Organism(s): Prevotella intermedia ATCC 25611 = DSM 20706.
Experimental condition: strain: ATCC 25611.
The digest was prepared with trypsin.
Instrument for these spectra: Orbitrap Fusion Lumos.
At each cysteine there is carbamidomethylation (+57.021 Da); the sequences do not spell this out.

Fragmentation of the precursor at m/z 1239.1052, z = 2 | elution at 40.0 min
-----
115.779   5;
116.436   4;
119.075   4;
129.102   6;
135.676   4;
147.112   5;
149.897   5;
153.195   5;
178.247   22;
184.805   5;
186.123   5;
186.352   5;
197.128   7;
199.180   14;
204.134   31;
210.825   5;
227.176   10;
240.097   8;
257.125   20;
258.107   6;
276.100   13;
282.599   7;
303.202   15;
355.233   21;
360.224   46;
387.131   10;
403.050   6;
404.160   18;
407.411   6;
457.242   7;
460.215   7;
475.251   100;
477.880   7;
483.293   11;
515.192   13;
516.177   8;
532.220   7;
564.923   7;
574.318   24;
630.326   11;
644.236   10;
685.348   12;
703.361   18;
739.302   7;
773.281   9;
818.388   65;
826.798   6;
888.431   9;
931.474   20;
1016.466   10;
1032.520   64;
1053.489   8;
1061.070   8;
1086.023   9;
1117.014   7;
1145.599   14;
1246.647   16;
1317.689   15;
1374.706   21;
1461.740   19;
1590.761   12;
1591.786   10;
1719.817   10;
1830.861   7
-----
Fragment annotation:
mz,ion
129.102,y1-H2O
147.112,y1
186.123,y2-H2O
199.180,a2
204.134,y2
227.176,b2
240.097,int QE-H2O
257.125,int QQ
258.107,int QE
276.100,int QM[+15.9949]
303.202,y3
355.233,b3
360.224,y4
404.160,int QQM[+15.9949]
457.242,y5-H2O
475.251,y5
483.293,b4
532.220,int QQM[+15.9949]Q
574.318,y6
630.326,b5
685.348,y7-H2O
703.361,y7
818.388,y8
931.474,y9
1016.466,b8
1032.520,y10
1117.014,y21-H2O(2+)
1145.599,y11
1246.647,y12
1317.689,y13
1374.706,y14
1461.740,y15
1719.817,y17
1830.861,y18-NH3
Shortlist: {"IIQQM[+15.9949]QEESGATITIDEVDGVGK": "almost certain"}
Modifications: oxidation on M5; Formula: C103H173N27O41S; Mass error: -1.8 ppm; Explained intensity: 75%; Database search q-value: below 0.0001; Observed mass: 2476.196 Da; Residues whose order the peaks leave open: none